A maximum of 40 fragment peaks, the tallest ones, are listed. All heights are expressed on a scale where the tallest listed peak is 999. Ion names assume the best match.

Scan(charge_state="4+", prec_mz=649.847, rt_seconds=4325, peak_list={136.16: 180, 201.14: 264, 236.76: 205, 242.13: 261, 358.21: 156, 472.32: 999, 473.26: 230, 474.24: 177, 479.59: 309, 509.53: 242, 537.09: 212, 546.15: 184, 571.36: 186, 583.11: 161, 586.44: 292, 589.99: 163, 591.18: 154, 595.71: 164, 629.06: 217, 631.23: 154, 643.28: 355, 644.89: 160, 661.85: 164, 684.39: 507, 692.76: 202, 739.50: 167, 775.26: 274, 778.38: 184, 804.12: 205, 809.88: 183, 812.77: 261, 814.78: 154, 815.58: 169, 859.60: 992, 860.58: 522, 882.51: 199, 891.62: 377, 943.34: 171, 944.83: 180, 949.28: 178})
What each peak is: 236.76 y4^2; 242.13 b2; 358.21 y3-NH3; 472.32 y4; 473.26 y4 isotope; 571.36 y5; 684.39 y6; 739.50 b14-H2O^2; 815.58 y7; 882.51 b17-H2O^2; 891.62 b17^2; 943.34 y8
Possible sequences:
1) KLPDKAIDVIDETGASQMLVPEAR - 90%
Chemical formula: C112H190N30O38S; Explained intensity: 35%; Protein match: ATP-dependent Clp protease ATP-binding subunit ClpA (clpA, A0A1S1P5W2); Organism: Methylorubrum extorquens; Order not fixed by the main ion series: K1-L2, P3-S16, P21-R24

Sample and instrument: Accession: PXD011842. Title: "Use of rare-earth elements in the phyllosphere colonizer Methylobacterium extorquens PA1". The sample was sourced from Methylorubrum extorquens PA1. The study examines how rare-earth elements such as La3+ regulate methanol dehydrogenases and other proteins in the phyllosphere bacterium Methylobacterium extorquens PA1. Proteomes of bacteria recovered from Arabidopsis thaliana leaves (in planta) were compared with those of bacteria grown on plates, and La3+-regulated proteins were identified in defined media. Recorded for this sample: strain: PA1; material: bacterial cells. Proteins were subjected to digestion with trypsin. Fragment spectra were generated by HCD and measured on Orbitrap Fusion. Fragment tolerance: 0.5 m/z.